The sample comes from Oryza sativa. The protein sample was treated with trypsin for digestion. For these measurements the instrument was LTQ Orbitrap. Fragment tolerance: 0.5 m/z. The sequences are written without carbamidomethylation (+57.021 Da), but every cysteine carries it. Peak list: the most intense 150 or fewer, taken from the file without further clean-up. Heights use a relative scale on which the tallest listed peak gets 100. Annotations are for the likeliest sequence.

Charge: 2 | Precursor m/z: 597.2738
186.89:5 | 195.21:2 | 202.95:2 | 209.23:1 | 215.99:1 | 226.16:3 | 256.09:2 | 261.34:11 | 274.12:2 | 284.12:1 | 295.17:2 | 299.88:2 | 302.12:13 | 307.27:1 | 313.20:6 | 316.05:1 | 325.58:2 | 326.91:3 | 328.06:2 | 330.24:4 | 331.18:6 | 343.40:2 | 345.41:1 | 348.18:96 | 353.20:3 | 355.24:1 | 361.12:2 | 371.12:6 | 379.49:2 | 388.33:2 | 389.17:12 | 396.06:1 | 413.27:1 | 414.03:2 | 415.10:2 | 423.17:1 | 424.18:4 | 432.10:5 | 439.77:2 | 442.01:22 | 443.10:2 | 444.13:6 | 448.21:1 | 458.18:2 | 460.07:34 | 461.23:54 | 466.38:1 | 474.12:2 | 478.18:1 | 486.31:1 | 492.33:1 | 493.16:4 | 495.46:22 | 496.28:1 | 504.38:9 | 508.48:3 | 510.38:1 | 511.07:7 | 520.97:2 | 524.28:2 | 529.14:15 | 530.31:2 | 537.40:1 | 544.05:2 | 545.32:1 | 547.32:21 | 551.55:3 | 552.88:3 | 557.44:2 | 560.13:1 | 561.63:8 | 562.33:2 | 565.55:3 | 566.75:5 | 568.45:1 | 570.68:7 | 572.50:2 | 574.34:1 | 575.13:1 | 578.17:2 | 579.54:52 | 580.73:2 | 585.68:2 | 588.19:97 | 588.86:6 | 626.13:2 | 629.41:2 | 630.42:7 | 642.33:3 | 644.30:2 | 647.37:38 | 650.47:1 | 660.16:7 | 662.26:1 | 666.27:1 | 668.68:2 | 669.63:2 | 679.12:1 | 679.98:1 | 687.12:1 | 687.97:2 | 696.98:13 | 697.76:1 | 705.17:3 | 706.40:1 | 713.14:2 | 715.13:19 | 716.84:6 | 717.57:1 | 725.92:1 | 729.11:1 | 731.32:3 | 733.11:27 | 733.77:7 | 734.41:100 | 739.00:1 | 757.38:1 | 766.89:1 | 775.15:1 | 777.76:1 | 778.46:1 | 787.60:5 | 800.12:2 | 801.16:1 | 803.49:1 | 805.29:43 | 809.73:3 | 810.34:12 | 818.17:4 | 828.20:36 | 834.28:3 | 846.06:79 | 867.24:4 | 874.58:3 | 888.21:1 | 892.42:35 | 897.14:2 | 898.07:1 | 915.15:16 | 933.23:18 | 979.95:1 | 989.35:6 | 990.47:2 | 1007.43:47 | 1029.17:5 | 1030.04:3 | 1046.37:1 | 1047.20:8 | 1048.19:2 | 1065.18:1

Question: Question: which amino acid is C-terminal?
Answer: That is lysine (K).

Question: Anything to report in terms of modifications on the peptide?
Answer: None.

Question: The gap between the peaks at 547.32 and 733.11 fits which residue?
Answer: The spacing of 185.79 matches tryptophan (W), whose residue mass is 186.08.

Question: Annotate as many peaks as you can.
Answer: 261.34: y2, 348.18: y3, 461.23: y4, 647.37: y5, 734.41: y6, 805.29: y7, 892.42: y8, 1007.43: y9, 504.38: y9(2+), 561.63: y10(2+), 302.12: b3, 389.17: b4, 460.07: b5, 547.32: b6, 733.11: b7, 933.23: b9, 1047.20: b10, 330.24: y3-H2O, 331.18: y3-NH3, 444.13: y4-NH3, 989.35: y9-H2O, 495.46: y9-H2O(2+), 371.12: b4-H2O, 442.01: b5-H2O, 529.14: b6-H2O, 715.13: b7-H2O, 274.12: a3, 588.19: p-H2O(2+), 443.10: b5-H2O isotope, 530.31: b6-H2O isotope, 1048.19: b10 isotope

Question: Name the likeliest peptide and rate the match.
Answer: ADDSASWISNK, probability 0.99

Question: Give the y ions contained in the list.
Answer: y2, y3, y4, y5, y6, y7, y8, y9 and y10.

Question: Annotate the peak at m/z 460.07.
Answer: The peak at m/z 460.07 comes from b5, that is, the first 5 residues (ADDSA), charge 1+.

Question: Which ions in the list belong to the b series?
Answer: b3, b4, b5, b6, b7, b9 and b10.

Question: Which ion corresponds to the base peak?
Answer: The peak at m/z 734.41 is y6: the last 6 residues (SWISNK), charge 1+.